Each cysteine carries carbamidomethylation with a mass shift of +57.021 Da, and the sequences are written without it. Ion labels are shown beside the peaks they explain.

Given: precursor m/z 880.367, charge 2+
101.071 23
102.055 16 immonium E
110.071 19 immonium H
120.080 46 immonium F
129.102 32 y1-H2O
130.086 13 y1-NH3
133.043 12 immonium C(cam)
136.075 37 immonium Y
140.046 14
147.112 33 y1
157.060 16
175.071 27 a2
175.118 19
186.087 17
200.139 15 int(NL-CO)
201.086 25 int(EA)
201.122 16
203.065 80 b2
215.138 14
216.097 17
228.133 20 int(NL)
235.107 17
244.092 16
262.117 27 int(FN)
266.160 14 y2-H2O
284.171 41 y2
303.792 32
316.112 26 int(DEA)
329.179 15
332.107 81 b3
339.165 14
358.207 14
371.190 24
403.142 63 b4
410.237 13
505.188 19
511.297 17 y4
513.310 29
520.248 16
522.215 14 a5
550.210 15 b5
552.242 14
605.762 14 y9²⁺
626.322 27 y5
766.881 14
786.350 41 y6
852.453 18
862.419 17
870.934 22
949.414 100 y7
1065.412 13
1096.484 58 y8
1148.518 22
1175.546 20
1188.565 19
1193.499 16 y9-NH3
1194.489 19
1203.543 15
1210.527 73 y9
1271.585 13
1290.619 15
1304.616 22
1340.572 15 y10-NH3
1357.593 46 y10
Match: SDEAFNFYCDNLHK (0.99)
PTMs: only the fixed ones | Calculated monoisotopic mass: 1758.7308 Da | Share of listed intensity explained: 64% | Protein: Uncharacterized protein LOC116304096 (LOC116304096, A0A6P8IR66) | Protein positions: 16-29

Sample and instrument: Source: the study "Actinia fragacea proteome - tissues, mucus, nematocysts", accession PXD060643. Species: Actinia fragacea. Proteins were subjected to digestion with trypsin. Note that the data were acquired on Q Exactive HF with HCD fragmentation.